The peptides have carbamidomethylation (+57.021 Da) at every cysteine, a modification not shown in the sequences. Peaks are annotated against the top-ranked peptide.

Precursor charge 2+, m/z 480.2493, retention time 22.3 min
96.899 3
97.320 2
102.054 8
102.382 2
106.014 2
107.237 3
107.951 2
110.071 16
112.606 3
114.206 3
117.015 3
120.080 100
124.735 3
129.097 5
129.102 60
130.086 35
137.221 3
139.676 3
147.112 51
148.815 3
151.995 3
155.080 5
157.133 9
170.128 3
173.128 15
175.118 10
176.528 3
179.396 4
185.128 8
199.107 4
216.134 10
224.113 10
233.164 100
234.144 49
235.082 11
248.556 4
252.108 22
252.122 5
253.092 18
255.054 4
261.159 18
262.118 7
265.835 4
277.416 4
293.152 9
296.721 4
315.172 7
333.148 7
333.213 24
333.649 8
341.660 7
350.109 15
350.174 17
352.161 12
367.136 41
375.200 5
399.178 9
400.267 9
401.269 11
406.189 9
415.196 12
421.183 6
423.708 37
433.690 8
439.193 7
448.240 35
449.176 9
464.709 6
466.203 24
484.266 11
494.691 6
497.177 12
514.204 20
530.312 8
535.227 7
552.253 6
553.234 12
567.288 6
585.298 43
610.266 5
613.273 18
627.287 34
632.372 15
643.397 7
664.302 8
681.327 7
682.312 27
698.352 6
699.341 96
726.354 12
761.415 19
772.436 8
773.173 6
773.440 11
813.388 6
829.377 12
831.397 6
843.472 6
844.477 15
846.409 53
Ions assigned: 147.112 (y1), 234.144 (y2), 333.213 (y3), 448.240 (y4), 585.298 (y5), 293.152 (y5²⁺), 699.341 (y6), 350.174 (y6²⁺), 846.409 (y7), 423.708 (y7²⁺), 261.159 (b2), 375.200 (b3), 627.287 (b5), 726.354 (b6), 813.388 (b7), 129.102 (y1-H2O), 130.086 (y1-NH3), 216.134 (y2-H2O), 567.288 (y5-H2O), 681.327 (y6-H2O), 682.312 (y6-NH3), 341.660 (y6-NH3²⁺), 829.377 (y7-NH3), 415.196 (y7-NH3²⁺), 610.266 (b5-NH3), 233.164 (a2), 224.113 (NH-CO internal), 252.108 (NH internal), 253.092 (HD internal), 262.118 (FN internal), 352.161 (HDV internal), 367.136 (NHD internal), 399.178 (FNH internal), 439.193 (HDVS internal), 466.203 (NHDV internal), 514.204 (FNHD internal), 110.071 (imm. H), 120.080 (imm. F)
Suggested sequence: LFNHDVSK
Probability: 0.99
Molecular formula: C43H66N12O13; Theoretical neutral mass: 958.4872 Da; Precursor mass error: -3.3 ppm; Explained intensity: 71%; Bond coverage: 7 of 7; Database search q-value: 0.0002; Taxon: Flavobacterium johnsoniae; Order taken from the database: none

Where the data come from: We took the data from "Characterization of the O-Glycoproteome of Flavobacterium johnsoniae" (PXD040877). The sample under study is from Flavobacterium johnsoniae UW101. Sample conditions: strain: UW101; extract: SDS-PAGE gel bands, trypsin digest. Proteins were proteolysed with trypsin. Instrument = Orbitrap Fusion Lumos.